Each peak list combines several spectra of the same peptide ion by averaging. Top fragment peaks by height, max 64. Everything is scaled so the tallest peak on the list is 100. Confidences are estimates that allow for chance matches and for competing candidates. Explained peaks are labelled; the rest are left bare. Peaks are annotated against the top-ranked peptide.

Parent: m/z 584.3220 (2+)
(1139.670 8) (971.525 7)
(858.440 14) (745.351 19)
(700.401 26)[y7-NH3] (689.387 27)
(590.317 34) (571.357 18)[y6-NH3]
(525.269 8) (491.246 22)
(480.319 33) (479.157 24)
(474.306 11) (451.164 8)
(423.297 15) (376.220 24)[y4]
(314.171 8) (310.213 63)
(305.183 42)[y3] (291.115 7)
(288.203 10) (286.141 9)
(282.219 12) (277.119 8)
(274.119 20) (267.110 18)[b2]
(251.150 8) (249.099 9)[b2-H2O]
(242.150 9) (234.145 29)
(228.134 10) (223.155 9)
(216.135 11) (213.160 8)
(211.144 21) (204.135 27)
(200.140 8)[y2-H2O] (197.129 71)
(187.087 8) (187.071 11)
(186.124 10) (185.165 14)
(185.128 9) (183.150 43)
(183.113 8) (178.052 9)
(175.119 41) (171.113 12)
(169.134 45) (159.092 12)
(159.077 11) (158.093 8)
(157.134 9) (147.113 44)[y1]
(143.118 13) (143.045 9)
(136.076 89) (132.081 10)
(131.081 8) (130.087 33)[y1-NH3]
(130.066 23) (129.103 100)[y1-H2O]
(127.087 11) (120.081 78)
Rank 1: [+42.0106]-SHLAELVASAK
Posterior probability: 90%
Alternatives: -
Backbone bonds with an ion: 4 of 10; From protein: Phenylalanine--tRNA ligase alpha subunit (pheS, P08312); Protein positions: 2-12; Protein's organism: Escherichia coli; Order taken from the database: S1-H2, L3-V7, S9-A10

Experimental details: Organism of origin: Escherichia coli. The peptide ions were fragmented by HCD.